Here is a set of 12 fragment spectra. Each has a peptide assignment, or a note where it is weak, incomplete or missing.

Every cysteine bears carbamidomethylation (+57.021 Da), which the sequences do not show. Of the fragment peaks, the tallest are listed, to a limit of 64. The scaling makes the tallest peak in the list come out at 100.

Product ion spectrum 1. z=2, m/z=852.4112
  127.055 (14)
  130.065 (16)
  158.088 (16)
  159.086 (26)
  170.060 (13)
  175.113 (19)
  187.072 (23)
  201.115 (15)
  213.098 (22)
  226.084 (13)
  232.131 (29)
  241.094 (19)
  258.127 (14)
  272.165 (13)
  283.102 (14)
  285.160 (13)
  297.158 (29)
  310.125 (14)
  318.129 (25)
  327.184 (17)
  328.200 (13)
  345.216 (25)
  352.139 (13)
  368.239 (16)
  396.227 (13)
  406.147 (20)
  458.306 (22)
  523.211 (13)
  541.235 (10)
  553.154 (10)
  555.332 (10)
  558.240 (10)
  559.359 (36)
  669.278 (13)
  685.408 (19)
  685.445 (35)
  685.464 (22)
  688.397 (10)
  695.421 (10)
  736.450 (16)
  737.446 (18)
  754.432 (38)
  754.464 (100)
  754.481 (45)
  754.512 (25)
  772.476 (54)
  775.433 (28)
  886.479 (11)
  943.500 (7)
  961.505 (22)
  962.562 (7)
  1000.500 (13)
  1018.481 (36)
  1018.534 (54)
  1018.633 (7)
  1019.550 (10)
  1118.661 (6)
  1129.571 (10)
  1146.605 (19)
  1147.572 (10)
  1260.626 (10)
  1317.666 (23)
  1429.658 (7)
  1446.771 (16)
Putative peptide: WAEGNQGGESETIIGR, probability 0.99
Cleavages seen: 10 of 15
Neutral mass: 1702.808 Da
Assignments: y4 at 458.306, y5 +T at 559.359, y6 +E at 688.397, y7 +S at 775.433, y9 +GE at 961.505, y10 +G at 1018.534, y11 +Q at 1146.605, y12 +N at 1260.626, y13 +G at 1317.666, b2 +WA at 258.127, b5 +EGN at 558.240, y3-17 at 328.200, y8-18 at 886.479, y9-18 at 943.500, y10-18 at 1000.500, y11-17 at 1129.571, y14-17 at 1429.658, b6-17 at 669.278, int. SET at 318.129

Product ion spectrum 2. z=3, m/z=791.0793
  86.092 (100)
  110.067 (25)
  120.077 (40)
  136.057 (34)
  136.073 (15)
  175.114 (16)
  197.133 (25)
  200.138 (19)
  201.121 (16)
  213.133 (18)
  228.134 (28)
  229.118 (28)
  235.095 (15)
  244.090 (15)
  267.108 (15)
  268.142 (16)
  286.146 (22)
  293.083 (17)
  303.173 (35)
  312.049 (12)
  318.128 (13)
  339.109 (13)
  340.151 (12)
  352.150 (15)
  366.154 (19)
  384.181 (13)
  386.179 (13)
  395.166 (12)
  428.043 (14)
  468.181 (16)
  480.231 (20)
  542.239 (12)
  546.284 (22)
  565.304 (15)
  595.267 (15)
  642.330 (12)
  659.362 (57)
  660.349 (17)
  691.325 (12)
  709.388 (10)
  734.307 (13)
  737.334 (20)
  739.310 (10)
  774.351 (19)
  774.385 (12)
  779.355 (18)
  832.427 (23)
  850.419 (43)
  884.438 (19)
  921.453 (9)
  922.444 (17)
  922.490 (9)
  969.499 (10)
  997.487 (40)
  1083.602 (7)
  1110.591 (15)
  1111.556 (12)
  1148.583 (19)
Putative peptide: LGGEVHDAAFIINLFDLGGEQR, probability 0.90
Cleavages seen: 8 of 21
Protein match: Adenine phosphoribosyltransferase (apt, A6T5N2)
Location: 145-166
Neutral mass: 2370.216 Da
Assignments: y6 at 659.362, y7 +D at 774.385, y8 +F at 921.453, y10 +NL at 1148.583, b3 +LGG at 228.134, b9 at 850.419, b10 +F at 997.487, b11 +I at 1110.591, y6-17 at 642.330, b13-18^2+ at 660.349, a3 at 200.138, int. GEV at 286.146

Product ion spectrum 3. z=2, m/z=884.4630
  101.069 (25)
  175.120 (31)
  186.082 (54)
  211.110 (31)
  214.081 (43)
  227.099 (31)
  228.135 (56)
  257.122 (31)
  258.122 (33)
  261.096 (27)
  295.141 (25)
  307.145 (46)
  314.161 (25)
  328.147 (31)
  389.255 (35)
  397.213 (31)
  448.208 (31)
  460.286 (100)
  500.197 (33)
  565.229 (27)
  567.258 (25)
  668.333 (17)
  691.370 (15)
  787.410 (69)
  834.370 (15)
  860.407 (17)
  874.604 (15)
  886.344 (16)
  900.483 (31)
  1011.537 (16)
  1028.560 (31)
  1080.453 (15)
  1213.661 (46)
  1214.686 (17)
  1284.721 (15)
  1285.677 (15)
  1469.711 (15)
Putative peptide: LNAGQAGQQLPDDATLR, probability 0.90
Cleavages seen: 6 of 16
Neutral mass: 1766.911 Da
Assignments: y1 +R at 175.120, y3 +TL at 389.255, y4 +A at 460.286, y8 at 900.483, y14 at 1469.711, b2 +LN at 228.135, b2-17 at 211.110

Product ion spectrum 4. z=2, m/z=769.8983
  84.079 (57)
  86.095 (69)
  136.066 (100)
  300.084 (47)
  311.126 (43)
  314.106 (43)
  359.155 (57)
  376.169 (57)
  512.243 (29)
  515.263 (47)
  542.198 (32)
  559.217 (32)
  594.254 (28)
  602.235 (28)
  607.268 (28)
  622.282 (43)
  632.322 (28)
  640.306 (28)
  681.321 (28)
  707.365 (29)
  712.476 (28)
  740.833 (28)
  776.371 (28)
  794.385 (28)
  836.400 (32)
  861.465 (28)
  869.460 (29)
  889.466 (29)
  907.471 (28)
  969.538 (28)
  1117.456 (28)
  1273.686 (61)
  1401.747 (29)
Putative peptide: HQQAELSLVEAADK, probability 0.90
Cleavages seen: 6 of 13
Neutral mass: 1537.782 Da
Assignments: y6 at 632.322, y12 at 1273.686, y13 +Q at 1401.747, b5 at 594.254, b6 +L at 707.365, b7 +S at 794.385, b8 +L at 907.471, b3-18 at 376.169, b7-18 at 776.371, b8-18 at 889.466, imm. L/I at 86.095

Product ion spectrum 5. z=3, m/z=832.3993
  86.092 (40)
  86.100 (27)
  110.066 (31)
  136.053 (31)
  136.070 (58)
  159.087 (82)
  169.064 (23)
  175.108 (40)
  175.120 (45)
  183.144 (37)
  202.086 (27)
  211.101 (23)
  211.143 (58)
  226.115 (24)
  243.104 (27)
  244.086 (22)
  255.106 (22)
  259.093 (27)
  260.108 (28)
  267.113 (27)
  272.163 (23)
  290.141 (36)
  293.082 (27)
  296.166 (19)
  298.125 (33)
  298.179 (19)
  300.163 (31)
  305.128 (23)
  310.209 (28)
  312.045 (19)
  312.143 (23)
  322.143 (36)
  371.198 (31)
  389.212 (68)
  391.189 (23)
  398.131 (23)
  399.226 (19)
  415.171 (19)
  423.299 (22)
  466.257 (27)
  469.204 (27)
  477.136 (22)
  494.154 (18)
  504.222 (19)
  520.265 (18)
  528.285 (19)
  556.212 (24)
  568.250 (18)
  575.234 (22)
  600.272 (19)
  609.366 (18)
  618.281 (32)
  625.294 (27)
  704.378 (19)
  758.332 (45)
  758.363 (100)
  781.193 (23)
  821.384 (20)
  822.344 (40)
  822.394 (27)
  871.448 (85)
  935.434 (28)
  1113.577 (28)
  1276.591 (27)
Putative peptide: SNNGSSPLVLWYNQLGM(ox)NDVDR, probability 0.90
Cleavages seen: 7 of 21
Neutral mass: 2494.176 Da
Assignments: y1 +R at 175.120, y2 +D at 290.141, y3 +V at 389.212, y5 +ND at 618.281, y7 +GM(ox) at 822.344, y8 +L at 935.434, b2 +SN at 202.086, y3-18 at 371.198, y5-18 at 600.272, y11-64 at 1276.591

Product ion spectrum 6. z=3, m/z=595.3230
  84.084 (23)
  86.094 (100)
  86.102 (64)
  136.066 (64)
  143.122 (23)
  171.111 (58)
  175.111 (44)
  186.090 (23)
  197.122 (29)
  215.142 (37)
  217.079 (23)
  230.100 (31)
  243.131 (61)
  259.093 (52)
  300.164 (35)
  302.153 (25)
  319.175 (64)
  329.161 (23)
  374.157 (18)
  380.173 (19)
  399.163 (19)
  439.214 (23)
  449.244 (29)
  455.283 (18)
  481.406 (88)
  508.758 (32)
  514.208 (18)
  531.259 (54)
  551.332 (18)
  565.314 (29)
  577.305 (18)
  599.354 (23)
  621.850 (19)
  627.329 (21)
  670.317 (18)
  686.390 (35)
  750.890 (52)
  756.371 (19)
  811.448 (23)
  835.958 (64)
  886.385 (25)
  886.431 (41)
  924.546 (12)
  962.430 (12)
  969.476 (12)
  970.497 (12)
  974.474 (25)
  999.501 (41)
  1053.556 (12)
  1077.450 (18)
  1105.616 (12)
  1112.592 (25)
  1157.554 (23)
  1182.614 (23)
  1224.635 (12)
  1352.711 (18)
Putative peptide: IGLEEIILSERPDGSR, probability 0.90
Cleavages seen: 8 of 15
Neutral mass: 1782.947 Da
Assignments: y3 +GSR at 319.175, y5 +PD at 531.259, y9^2+ at 508.758, y10^2+ +I at 565.314, y11^2+ +I at 621.850, y13^2+ +EE at 750.890, y15^2+ +GL at 835.958, b2 +IG at 171.111, y3-17 at 302.153, y6-17 at 670.317, y8-17 at 886.385, y9-17 at 999.501, y10-17 at 1112.592, imm. L/I at 86.094

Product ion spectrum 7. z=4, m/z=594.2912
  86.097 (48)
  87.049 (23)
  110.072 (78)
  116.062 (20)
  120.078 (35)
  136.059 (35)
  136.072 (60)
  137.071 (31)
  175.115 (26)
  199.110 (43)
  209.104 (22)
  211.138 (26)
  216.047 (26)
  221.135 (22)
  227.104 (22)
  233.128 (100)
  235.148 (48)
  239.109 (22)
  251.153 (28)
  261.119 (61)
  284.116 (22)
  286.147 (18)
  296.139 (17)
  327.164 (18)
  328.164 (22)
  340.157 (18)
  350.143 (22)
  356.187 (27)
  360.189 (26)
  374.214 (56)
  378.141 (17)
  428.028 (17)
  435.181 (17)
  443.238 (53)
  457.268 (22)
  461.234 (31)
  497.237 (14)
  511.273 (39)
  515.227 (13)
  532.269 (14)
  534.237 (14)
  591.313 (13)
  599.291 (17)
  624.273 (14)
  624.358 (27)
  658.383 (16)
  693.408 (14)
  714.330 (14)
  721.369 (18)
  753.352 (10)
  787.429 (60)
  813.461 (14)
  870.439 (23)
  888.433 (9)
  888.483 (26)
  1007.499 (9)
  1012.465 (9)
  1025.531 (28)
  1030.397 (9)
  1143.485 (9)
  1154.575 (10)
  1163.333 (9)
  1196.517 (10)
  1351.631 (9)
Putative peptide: LPYVTFPEGSEEHTYLHAQR, probability 0.90
Cleavages seen: 8 of 19
Neutral mass: 2373.136 Da
Assignments: y4 at 511.273, y5 +L at 624.358, y6 +Y at 787.429, y7 +T at 888.483, y8 +H at 1025.531, y9 +E at 1154.575, y12^2+ +GSE at 714.330, b3 +LPY at 374.214, y2-17 at 286.147, y8-18 at 1007.499, imm. L/I at 86.097, imm. H at 110.072, imm. F at 120.078

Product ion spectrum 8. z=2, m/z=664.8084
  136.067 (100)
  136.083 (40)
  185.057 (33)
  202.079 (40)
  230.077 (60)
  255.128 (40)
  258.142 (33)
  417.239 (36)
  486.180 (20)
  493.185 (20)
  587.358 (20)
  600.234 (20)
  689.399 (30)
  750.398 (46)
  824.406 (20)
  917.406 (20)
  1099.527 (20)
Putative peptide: NDYGEYGLAAQK, probability 0.90
Cleavages seen: 3 of 11
Neutral mass: 1327.602 Da
Assignments: y4 at 417.239, y6 +GL at 587.358, y10 at 1099.527, b2 +ND at 230.077, y2-17 at 258.142, a2 at 202.079

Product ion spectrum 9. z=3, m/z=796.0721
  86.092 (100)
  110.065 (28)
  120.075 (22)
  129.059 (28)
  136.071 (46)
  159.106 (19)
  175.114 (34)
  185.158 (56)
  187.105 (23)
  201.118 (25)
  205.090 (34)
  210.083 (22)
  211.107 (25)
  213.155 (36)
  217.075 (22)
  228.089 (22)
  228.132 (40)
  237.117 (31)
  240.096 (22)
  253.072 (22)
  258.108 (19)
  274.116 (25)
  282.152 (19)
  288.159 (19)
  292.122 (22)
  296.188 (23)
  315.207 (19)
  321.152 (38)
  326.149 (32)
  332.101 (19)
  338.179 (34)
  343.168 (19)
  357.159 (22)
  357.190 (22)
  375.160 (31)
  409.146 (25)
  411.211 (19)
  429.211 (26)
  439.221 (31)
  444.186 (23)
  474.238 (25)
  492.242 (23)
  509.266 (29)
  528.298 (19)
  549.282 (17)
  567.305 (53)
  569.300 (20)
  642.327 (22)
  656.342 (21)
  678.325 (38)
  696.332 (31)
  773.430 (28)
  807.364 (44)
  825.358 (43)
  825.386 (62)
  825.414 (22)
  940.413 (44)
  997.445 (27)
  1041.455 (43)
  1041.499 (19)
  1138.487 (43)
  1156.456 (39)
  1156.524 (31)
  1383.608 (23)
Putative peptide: VIFGSTVSVLNLDTDEEQTYR, probability 0.90
Cleavages seen: 7 of 20
Protein match: Transcription elongation factor GreA (greA, A0A377V8U9)
Location: 86-106
Neutral mass: 2385.194 Da
Assignments: y2 +YR at 338.179, y5 +EQT at 696.332, y6 +E at 825.386, y7 +D at 940.413, y8 +T at 1041.455, y9 +D at 1156.456, y11 +NL at 1383.608, y2-17 at 321.152, y4-18 at 549.282, y5-18 at 678.325, y6-18 at 807.364, y9-18 at 1138.487, b8-18 at 773.430, int. STV at 288.159

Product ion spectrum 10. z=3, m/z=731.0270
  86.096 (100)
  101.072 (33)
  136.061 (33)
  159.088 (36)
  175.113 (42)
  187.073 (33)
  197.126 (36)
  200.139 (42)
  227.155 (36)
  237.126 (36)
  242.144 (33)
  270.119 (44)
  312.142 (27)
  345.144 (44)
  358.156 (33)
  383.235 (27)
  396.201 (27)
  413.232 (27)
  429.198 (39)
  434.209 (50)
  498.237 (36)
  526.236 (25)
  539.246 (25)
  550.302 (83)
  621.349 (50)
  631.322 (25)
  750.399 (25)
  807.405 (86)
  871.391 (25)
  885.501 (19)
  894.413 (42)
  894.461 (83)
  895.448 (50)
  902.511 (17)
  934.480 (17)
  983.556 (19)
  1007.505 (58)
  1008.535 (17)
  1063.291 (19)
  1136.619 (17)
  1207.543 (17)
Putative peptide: AQQLWDELAEISGEAVFER, probability 0.60 / something else, probability 0.40
Neutral mass: 2190.059 Da
Assignments: y4 at 550.302, y7 +GEA at 807.405, y9 +IS at 1007.505, b7 at 871.391, y3-17 at 434.209, int. DELA at 429.198, imm. L/I at 86.096, imm. Q at 101.072

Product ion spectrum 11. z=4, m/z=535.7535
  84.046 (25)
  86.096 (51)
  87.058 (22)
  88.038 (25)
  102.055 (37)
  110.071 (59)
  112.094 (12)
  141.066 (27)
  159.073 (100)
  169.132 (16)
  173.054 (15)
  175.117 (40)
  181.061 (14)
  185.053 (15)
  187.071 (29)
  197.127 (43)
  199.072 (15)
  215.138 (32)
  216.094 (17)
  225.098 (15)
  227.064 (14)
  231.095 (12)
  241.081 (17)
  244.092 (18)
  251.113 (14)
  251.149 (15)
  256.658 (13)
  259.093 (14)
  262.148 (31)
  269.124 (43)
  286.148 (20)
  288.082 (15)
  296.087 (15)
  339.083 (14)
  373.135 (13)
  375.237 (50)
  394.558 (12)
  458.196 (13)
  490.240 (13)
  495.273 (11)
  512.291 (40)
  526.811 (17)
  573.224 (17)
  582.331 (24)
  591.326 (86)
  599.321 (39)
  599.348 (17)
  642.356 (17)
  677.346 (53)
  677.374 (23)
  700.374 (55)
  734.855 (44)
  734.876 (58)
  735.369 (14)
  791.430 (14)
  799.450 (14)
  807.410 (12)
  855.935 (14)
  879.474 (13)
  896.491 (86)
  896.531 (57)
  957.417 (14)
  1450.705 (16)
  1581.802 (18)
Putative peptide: DANEEIDGDERPVTSHLSR, probability 0.99
Cleavages seen: 15 of 18
Neutral mass: 2138.985 Da
Assignments: y1 +R at 175.117, y2 +S at 262.148, y3 +L at 375.237, y4 +H at 512.291, y5 +S at 599.321, y6 +T at 700.374, y7 +V at 799.450, y8 +P at 896.491, y9^2+ +R at 526.811, y10^2+ +E at 591.326, y10^3+ at 394.558, y12^2+ +GD at 677.346, y13^2+ +D at 734.855, y13^3+ at 490.240, y14 +I at 1581.802, y15^2+ +E at 855.935, b2 +DA at 187.071, y4-17 at 495.273, y8-17 at 879.474, y13-18 at 1450.705, a1 at 88.038, int. PV-28 at 169.132, int. DG at 173.054, int. PV at 197.127, int. SH at 225.098, int. EE-28 at 231.095, int. EE-18 at 241.081, int. NE at 244.092, int. HL at 251.149, int. EE at 259.093, int. ER at 286.148, int. DGD at 288.082, int. NEE at 373.135, int. GDER at 458.196, imm. E-18 at 84.046, imm. L/I at 86.096, imm. E at 102.055, imm. H at 110.071

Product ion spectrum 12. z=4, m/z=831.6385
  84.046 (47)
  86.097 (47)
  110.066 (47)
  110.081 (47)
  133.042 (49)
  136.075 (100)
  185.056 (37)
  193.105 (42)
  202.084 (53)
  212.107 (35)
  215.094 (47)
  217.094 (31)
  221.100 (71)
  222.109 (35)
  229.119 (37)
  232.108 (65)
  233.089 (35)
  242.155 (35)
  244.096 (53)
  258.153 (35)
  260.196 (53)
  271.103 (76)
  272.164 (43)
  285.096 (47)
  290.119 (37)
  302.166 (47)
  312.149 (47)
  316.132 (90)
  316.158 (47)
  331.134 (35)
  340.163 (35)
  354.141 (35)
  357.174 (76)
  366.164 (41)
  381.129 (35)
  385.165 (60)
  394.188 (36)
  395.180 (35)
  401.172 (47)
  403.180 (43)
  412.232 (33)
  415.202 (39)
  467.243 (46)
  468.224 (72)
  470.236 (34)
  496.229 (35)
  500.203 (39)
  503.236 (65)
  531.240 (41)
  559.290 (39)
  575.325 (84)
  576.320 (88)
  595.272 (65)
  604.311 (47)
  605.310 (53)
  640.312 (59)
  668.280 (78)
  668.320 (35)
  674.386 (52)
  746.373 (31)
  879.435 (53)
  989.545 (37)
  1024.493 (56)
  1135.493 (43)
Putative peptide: HM(ox)VFHPNQQYGYCVNELNSSIDVWELK, probability 0.90
Cleavages seen: 7 of 26
Protein match: 6-phosphogluconolactonase (pgl, A6T6J6)
Location: 180-206
Neutral mass: 3322.525 Da
Assignments: y2 +LK at 260.196, y4 +WE at 575.325, y5 +V at 674.386, y8 +SID at 989.545, b2 +HM(ox) at 285.096, b4 +VF at 531.240, b9 at 1135.493, b3-18 at 366.164, imm. L/I at 86.097, imm. C(cam) at 133.042, imm. Y at 136.075

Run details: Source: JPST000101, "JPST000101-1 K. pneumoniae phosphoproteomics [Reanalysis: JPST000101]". The sample was sourced from Klebsiella pneumoniae. Phosphoproteomics of bacteria using a phosphopeptide enrichment protocol designed to identify over 1000 phosphopeptides from a single bacterial sample, used to define serine/threonine phosphorylation motifs. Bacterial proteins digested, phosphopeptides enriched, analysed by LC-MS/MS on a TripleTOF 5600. Protease for the digest: trypsin. The data come from TripleTOF 5600.